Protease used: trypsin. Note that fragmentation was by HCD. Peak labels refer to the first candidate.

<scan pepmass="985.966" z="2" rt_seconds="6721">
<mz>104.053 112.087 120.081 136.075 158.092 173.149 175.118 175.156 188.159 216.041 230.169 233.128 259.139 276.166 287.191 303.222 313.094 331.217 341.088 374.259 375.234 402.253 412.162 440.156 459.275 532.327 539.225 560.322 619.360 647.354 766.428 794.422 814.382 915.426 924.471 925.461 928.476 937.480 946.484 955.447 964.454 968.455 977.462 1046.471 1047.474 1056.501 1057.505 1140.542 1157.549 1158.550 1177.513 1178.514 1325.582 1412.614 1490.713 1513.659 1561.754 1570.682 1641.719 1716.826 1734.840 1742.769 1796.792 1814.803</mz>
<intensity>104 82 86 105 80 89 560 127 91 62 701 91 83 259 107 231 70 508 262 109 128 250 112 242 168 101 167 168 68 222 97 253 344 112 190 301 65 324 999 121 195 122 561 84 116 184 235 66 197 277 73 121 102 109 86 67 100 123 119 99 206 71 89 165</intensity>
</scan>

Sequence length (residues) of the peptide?
Peptide length = 15 residues.

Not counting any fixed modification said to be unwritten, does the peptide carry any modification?
Yes, specifically a TMT 6/10/11-plex tag on the N-terminus and phosphorylation on Y11.

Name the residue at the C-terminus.
R = arginine.

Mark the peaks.
175.118 y1 | 276.166 y2 | 375.234 y3 | 814.382 y6 | 915.426 y7 | 1046.471 y8 | 1177.513 y9 | 331.217 b1 | 402.253 b2 | 459.275 b3 | 560.322 b4 | 647.354 b5 | 794.422 b6 | 925.461 b7 | 1056.501 b8 | 1157.549 b9 | 158.092 y1-NH3 | 259.139 y2-NH3 | 303.222 a1 | 374.259 a2 | 532.327 a4 | 619.360 a5 | 766.428 a6 | 313.094 internal PY[+79.9663]-CO | 341.088 internal PY[+79.9663] | 440.156 internal PY[+79.9663]V | 539.225 internal PY[+79.9663]VV | 104.053 imm(M) | 112.087 imm(R-NH3) | 120.081 imm(F) | 136.075 imm(Y) | 216.041 imm(Y(ph)) | 230.169 cleaved tag | 1057.505 b8 isotope | 1158.550 b9 isotope

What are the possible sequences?
[+229.1629]-TAGTSFMMTPY[+79.9663]VVTR
Match confidence: 0.99